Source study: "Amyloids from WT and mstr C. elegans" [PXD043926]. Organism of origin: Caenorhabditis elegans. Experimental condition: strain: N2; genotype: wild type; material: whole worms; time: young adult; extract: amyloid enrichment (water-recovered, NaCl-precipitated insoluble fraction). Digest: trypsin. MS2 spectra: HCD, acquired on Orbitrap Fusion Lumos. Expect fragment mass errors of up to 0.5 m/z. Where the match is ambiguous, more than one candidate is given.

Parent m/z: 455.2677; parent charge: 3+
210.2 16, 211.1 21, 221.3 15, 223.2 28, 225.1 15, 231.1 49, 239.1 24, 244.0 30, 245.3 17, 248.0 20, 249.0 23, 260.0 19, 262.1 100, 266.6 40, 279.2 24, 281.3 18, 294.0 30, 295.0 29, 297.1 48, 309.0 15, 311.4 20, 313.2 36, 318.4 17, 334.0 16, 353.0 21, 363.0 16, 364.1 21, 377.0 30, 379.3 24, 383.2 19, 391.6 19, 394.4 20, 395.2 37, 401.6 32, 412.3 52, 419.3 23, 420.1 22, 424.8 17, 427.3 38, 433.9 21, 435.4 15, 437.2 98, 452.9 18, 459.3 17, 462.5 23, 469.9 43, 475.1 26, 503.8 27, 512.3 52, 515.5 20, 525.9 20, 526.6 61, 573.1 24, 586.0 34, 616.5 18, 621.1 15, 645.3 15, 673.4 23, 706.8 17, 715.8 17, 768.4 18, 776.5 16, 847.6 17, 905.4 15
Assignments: b10^2 (526.6), y2 (313.2), b3 (379.3), b4-NH3 (419.3), b6^2 (311.4), b9^2 (452.9), b8 (847.6)
Best hit: KHLGGKILGFFF
Chance of being right: 95%
Chemical formula: C69H102N16O13; Calculated monoisotopic mass: 1362.7812 Da; Error: +0.0 ppm; Backbone bonds with an ion: 5 of 11; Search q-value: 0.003; Taxon: Caenorhabditis elegans; Precursor neutral mass: 1362.781 Da; Order taken from the database: K1-L3, G4-K6